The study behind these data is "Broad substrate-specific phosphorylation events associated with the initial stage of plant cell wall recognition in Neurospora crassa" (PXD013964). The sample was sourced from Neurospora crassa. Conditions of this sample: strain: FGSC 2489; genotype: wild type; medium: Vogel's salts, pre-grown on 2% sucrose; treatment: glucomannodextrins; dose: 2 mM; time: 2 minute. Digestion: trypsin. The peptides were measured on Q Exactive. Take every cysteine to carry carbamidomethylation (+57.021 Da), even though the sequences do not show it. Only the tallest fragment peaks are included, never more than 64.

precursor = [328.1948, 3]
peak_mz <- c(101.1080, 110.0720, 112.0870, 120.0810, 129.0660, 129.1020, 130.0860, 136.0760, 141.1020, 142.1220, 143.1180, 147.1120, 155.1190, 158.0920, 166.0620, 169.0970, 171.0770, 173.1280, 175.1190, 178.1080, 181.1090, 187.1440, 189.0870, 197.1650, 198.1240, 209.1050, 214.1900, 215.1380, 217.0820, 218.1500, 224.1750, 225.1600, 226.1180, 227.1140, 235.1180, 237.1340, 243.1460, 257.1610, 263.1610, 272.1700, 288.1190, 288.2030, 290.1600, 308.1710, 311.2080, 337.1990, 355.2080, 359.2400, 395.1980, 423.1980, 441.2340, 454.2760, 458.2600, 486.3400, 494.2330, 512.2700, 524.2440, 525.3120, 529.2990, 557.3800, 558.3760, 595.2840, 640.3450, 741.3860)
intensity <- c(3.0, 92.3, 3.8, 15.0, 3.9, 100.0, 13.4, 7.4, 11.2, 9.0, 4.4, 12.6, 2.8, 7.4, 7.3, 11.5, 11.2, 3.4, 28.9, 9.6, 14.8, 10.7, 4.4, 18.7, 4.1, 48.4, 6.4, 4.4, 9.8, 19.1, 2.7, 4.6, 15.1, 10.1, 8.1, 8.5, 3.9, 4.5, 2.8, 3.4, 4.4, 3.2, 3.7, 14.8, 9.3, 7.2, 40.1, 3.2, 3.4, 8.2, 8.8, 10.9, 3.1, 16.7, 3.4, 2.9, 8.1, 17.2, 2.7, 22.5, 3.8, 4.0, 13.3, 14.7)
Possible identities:
#1 KITDAVHAK (0.99)
Formula: C43H75N13O13
Precursor error: +1.9 ppm
Bonds covered: 7 of 8
Protein: 12-oxophytodienoate reductase 1 (mig-3, Q7RWB4)
Protein positions: 93-101
Residues the ladder does not order: K1-I2
Peak identities:
101.1080 a1
110.0720 immonium H
129.1020 y1-H2O
130.0860 y1-NH3
147.1120 y1
178.1080 y3^2
214.1900 a2
218.1500 y2
224.1750 b2-H2O
225.1600 b2-NH3
263.1610 y5^2
288.1190 internal TDA
308.1710 internal AVH
337.1990 y3-H2O
355.2080 y3
423.1980 internal DAVH
441.2340 b4-NH3
454.2760 y4
458.2600 b4
512.2700 b5-NH3
525.3120 y5
529.2990 b5
640.3450 y6
741.3860 y7